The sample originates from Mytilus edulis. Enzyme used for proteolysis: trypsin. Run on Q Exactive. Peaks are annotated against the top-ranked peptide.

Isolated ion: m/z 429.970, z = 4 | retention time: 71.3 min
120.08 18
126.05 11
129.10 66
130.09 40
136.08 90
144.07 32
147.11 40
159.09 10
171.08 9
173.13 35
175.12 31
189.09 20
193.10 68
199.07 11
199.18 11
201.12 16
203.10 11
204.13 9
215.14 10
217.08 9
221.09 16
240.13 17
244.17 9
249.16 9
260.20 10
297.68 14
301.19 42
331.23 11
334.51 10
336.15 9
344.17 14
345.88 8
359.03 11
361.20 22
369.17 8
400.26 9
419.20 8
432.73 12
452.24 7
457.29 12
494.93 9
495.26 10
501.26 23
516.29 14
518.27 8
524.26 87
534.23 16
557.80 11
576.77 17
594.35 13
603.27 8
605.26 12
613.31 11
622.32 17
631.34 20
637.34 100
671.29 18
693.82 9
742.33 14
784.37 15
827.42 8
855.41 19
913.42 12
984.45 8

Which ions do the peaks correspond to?
524.26  b13 3+
129.10  y1-H2O
130.09  y1-NH3
147.11  y1
501.26  y8 2+
189.09  a2
120.08  immonium F
622.32  y10 2+
534.23  internal DRFD
432.73  y7 2+
331.23  y3
613.31  y10-H2O 2+
199.07  b2-H2O
557.80  y9 2+
334.51  y8 3+
260.20  y2
693.82  b11 2+
217.08  b2
603.27  b5
419.20  internal DRF

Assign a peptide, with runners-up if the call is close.
DTEKELHDRFDALK (confident)

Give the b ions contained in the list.
b2, b5, b11 and b13.

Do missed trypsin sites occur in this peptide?
2 found, after K4 and R9.